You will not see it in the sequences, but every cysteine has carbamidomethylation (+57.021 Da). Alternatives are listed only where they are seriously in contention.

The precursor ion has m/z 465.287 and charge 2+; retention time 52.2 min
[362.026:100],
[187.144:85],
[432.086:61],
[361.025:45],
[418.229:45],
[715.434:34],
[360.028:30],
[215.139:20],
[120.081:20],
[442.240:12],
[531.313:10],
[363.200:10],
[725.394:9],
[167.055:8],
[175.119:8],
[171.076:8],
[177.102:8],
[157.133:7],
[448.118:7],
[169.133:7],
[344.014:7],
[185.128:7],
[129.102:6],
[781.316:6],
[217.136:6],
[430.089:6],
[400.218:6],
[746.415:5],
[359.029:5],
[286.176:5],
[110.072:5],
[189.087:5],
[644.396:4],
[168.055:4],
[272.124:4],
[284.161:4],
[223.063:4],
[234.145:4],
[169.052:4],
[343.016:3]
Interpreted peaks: y(2)+ = 234.145, y(4)+ = 418.229, y(5)+ = 531.313, y(6)+ = 644.396, y(7)+ = 715.434, b(2)+ = 215.139, b(3)+ = 286.176, y(1)-H2O+ = 129.102, y(4)-H2O+ = 400.218, a(2)+ = 187.144, int(PSS) = 272.124
Possible peptides:
1) TIAILPSSK, near certain, 99%
Modified residues: none
Formula: C42H76N10O13
Calculated mass: 928.5593 Da
Explained intensity: 35%
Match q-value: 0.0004
Protein: Lysophospholipase NTE1 (A0A0F7SQ41)
Residues: 1096-1104
Protein's organism: Phaffia rhodozyma
Precursor neutral mass: 928.559 Da
Order not fixed by the main ion series: T1-I2, P6-S7, S8-K9

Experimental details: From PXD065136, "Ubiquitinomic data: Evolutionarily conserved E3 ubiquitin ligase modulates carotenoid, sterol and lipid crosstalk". Taxonomy: Phaffia rhodozyma. The sample: strain: CBS 6938; genotype: wild type; material: cells; time: 12 h culture; extract: K-ε-GG ubiquitin remnant peptide enrichment. The proteins had been digested by trypsin. Mass spectrometer Q Exactive HF-X, fragmentation HCD.